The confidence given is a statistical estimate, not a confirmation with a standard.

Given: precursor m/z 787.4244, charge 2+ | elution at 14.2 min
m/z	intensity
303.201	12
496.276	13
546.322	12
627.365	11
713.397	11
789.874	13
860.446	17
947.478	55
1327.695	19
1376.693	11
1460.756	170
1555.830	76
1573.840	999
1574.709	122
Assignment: IPTTTLSQADSGVGVK (confidence 90%)
Mods: none
Precursor mass error: -1.1 ppm
Cleavages seen: 5 of 15
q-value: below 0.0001
Observed mass: 1572.834 Da
Order taken from the database: P2-L6, Q8-D10, S11-V13, G14-K16
Marked peaks:
* 303.201 = y3
* 496.276 = b5-H2O
* 546.322 = y6
* 627.365 = b6
* 860.446 = y9
* 947.478 = y10
* 1460.756 = y15
* 1573.840 = precursor

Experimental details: The sample was sourced from Akkermansia muciniphila ATCC BAA-835. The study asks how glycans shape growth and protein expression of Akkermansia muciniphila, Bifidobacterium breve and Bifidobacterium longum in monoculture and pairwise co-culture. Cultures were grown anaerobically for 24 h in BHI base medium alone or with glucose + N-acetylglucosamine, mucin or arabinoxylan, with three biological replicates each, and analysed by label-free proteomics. Experimental condition: strain: ATCC BAA-835; treatment: monoculture; medium: BHI base medium; material: cell pellet; time: 24 h. Enzymatic digestion was performed using trypsin. The experiment used timsTOF Pro as its mass spectrometer.